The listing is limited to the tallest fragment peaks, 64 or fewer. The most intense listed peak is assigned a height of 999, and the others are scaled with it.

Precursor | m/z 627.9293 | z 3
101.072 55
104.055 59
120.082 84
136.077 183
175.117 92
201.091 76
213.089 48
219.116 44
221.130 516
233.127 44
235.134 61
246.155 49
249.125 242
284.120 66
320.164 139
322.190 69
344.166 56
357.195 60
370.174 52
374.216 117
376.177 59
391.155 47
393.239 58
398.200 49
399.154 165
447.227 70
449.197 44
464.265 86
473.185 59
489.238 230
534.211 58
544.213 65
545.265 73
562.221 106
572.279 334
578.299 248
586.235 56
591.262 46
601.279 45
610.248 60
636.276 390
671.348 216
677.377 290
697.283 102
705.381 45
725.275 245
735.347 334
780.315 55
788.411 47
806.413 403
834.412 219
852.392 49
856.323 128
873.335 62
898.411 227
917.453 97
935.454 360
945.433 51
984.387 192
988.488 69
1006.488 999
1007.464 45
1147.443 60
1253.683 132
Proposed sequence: YPDADYMQYVM[Oxidation]DQAR
Confidence: 0.99
Elemental formula: C81H116N20O28S2 | Calculated monoisotopic mass: 1880.7709 Da | Matched intensity: 42% | Backbone bonds with an ion: 10 of 14 | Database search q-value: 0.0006 | Measured neutral mass: 1880.766 Da
Fragment annotation: 101.072 Q immonium | 104.055 M immonium | 136.077 Y immonium | 175.117 y1 | 233.127 a2 | 246.155 y2 | 357.195 y3-NH3 | 374.216 y3 | 399.154 PDAD internal | 489.238 y4 | 544.213 b5-H2O | 562.221 b5 | 572.279 y5-CH4SO | 586.235 YMQY internal | 636.276 y5 | 671.348 y6-CH4SO | 697.283 a6 | 725.275 b6 | 735.347 y6 | 834.412 y7-CH4SO | 856.323 b7 | 898.411 y7 | 984.387 b8 | 1147.443 b9

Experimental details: Proteolysis: trypsin. Spectrometer: TripleTOF 5600.